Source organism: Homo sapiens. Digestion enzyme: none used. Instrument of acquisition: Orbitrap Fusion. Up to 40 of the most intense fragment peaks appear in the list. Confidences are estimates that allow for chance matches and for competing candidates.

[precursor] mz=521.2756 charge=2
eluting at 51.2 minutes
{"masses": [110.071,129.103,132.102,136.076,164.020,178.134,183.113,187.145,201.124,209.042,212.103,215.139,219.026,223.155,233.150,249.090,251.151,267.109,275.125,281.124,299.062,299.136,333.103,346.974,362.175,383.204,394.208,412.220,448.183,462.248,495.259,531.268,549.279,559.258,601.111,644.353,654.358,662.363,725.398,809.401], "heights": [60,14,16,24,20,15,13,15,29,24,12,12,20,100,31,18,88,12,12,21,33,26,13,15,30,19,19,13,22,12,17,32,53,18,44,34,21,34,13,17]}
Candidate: HIPNSIM[+15.9949]TI
Estimated probability: 99%
Alternatives: nothing close
Modified residues: oxidation on M7
Elemental formula: C45H76N12O14S
Error: +4.0 ppm
Share of listed intensity explained: 64%
Bonds covered: 6 of 8
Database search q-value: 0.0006
Protein's organism: Homo sapiens
Peak assignments: 132.102 = y_1 +I, 233.150 = y_2 +T, 251.151 = b_2 +HI, 462.248 = b_4 +PN, 549.279 = b_5 +S, 662.363 = b_6 +I, 809.401 = b_7 +M[+15.9949], 215.139 = y_2-H2O, 362.175 = y_3-H2O, 531.268 = b_5-H2O, 644.353 = b_6-H2O, 223.155 = a_2, 183.113 = internal-SI-H2O, 201.124 = internal-SI, 212.103 = internal-PN, 249.090 = internal-M[+15.9949]T, 281.124 = internal-PNS-H2O, 299.136 = internal-PNS, 412.220 = internal-IPNS, 559.258 = internal-PNSIM[+15.9949], 110.071 = immonium H